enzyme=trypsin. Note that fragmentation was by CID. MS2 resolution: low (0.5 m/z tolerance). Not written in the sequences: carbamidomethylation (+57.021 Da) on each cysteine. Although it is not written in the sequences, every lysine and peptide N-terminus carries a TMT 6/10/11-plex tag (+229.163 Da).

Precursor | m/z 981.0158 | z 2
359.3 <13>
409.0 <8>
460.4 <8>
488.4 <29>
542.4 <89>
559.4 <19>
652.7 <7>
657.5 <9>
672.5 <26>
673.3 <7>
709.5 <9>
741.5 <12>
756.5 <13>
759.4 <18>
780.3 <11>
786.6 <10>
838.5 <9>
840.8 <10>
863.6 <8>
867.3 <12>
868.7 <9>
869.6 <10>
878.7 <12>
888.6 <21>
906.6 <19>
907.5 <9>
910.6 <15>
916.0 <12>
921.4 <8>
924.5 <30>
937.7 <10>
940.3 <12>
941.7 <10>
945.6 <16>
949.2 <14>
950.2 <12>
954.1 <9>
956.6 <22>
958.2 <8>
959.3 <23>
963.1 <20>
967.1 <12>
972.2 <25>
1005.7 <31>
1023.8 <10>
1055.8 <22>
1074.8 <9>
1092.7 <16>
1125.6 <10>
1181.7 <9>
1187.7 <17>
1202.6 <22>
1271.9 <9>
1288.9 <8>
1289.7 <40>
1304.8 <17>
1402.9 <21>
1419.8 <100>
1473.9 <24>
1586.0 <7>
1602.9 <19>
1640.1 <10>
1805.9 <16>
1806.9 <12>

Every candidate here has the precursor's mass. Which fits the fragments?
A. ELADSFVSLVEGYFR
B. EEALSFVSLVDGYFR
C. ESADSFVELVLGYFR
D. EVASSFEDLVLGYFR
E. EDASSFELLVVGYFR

Best fit: B
Matched ions (b and y): 7 for A, 22 for B, 6 for C, 7 for D and 5 for E.

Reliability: 99%
Interpreted peaks: 542.4 is y4, 657.5 is y5, 756.5 is y6, 869.6 is y7, 956.6 is y8, 1055.8 is y9, 1202.6 is y10, 1289.7 is y11, 1402.9 is y12, 1473.9 is y13, 1602.9 is y14, 359.3 is b1, 488.4 is b2, 559.4 is b3, 672.5 is b4, 759.4 is b5, 906.6 is b6, 1005.7 is b7, 1092.7 is b8, 1304.8 is b10, 1419.8 is b11, 1640.1 is b13, 1586.0 is y14-NH3, 741.5 is b5-H2O, 888.6 is b6-H2O, 1187.7 is b9-H2O, 460.4 is a2, 878.7 is a6, 972.2 is precursor-H2O(2+), 673.3 is b4 M+1, 907.5 is b6 M+1